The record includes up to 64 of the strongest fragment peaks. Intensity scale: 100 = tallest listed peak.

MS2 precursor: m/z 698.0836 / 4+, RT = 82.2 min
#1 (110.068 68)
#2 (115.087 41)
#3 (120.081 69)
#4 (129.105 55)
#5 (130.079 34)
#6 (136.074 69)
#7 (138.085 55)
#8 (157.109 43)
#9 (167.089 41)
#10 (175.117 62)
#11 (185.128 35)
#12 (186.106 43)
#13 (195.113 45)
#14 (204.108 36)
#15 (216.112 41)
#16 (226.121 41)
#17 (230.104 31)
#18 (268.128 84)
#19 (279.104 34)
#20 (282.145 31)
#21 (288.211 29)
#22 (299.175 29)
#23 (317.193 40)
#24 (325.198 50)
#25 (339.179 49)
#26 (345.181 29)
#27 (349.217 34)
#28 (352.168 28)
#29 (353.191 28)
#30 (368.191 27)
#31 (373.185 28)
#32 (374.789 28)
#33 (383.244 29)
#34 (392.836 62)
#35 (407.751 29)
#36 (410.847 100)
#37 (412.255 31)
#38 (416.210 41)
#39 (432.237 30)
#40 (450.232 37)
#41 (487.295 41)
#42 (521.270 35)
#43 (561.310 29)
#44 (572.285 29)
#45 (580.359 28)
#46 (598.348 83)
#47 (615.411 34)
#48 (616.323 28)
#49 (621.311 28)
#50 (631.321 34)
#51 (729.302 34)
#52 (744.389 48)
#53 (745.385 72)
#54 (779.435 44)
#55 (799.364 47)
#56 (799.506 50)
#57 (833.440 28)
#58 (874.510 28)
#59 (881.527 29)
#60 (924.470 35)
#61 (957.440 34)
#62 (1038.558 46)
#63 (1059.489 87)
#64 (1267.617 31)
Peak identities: [(175.117, "y1 +R"), (317.193, "y3 +AA"), (487.295, "y5 +GI"), (744.389, "y7 +EQ"), (157.109, "y1-H2O"), (120.081, "immonium F"), (136.074, "immonium Y")]
Sequence: STDNFSPQVPSTVYLDYMEQGIAAR
Conf.: 0.60
Measured neutral mass: 2788.305 Da

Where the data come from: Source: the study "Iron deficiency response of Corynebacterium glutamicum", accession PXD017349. Organism of origin: Corynebacterium glutamicum ATCC 13032. Sample details: strain: ATCC 13032; genotype: wild type; material: cells; medium: glucose minimal medium; time: late exponential phase; treatment: regular iron; dose: 36 µM iron. The digesting enzyme was trypsin. Instrument for these spectra: TripleTOF 6600.